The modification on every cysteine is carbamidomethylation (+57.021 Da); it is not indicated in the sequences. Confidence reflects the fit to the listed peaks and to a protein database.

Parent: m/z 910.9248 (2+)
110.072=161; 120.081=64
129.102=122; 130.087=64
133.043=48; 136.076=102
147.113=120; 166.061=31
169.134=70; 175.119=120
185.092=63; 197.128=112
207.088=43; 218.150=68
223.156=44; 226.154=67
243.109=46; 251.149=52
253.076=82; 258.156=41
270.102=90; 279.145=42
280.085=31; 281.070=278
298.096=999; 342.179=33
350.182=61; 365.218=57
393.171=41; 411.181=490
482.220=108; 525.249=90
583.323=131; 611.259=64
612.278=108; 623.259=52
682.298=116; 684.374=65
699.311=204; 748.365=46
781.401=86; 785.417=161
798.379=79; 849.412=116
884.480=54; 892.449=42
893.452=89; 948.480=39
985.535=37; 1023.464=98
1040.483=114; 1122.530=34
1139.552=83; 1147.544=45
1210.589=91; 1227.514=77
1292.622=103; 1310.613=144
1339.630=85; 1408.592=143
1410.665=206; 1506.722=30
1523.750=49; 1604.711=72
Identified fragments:
147.113 y1 +K
218.150 y2 +A
365.218 y3 +F
525.249 y4 +C
612.278 y5 +S
699.311 y6 +S
798.379 y7 +V
1040.483 y9 +NQ
1139.552 y10 +V
1210.589 y11 +A
1339.630 y12 +E
1410.665 y13 +A
1523.750 y14 +I
298.096 b2 +CH
411.181 b3 +I
482.220 b4 +A
611.259 b5 +E
682.298 b6 +A
1023.464 b9 +VNQ
1122.530 b10 +V
129.102 y1-H2O
130.087 y1-NH3
1506.722 y14-NH3
280.085 b2-H2O
393.171 b3-H2O
133.043 a1
270.102 a2
223.156 internal HI-CO
243.109 internal NQ
251.149 internal HI
342.179 internal VNQ
110.072 imm H
120.081 imm F
Assignment: CHIAEAVNQVSSCFAK
Posterior probability: 99%
Molecular formula: C76H121N23O25S2; Mass error: +0.3 ppm; Cleavages seen: 13 of 15; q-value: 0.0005; Measured neutral mass: 1819.835 Da

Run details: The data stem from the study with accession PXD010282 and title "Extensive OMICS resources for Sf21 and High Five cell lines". Organisms in this study: Spodoptera frugiperda and Trichoplusia ni. Sample conditions: strain: Sf21; material: cells; extract: tryptic peptides, high pH reversed-phase prefractionated; method: MaxQuant Andromeda peak list, HCD FTMS. Digestion enzyme: trypsin. Fragment peaks have been charge-reduced to 1+ wherever their charge could be determined.